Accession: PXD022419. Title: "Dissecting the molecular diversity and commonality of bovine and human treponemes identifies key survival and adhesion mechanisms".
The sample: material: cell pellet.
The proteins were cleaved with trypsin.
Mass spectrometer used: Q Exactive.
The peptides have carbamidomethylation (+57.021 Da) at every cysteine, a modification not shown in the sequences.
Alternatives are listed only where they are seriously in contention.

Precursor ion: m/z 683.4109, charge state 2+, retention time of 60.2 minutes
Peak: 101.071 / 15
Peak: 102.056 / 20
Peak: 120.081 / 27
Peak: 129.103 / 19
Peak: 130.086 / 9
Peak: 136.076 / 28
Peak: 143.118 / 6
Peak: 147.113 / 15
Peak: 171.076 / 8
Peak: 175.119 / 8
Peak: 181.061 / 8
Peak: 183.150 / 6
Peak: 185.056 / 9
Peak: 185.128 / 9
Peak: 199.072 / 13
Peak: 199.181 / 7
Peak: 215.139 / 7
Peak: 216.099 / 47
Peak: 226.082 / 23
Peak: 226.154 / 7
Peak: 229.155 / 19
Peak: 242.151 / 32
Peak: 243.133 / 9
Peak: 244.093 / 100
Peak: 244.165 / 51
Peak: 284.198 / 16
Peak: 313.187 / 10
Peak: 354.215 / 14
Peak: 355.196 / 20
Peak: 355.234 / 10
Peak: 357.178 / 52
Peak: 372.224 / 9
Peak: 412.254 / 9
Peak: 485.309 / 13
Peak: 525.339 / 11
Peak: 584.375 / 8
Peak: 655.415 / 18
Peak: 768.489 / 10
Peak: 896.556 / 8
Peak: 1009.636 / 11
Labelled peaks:
244.093  b2
357.178  b3
244.165  y2
216.099  a2
242.151  internal-LQ
226.082  b2-H2O
355.196  y3-NH3
102.056  immonium E
129.103  y1-H2O
655.415  y6
284.198  internal-LAV
101.071  immonium Q
147.113  y1
354.215  y3-H2O
485.309  y4
1009.636  y9
768.489  y7
313.187  internal-QLA
355.234  internal-ILQ
243.133  internal-EI
412.254  internal-QLAV
372.224  y3
185.128  internal-LA
130.086  y1-NH3
896.556  y8
584.375  y5
215.139  internal-EI-CO
226.154  y2-H2O
Candidates:
#1 NEILQLAVLQPK (0.99)
Formula: C62H108N16O18
Calculated mass: 1364.8028 Da
Error: +3.3 ppm
Matched intensity: 79%
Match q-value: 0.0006
Protein: FeS assembly ATPase SufC (HMPREF9195_01181, A0AA87TEY9)
Location: 153-164
Observed mass: 1364.807 Da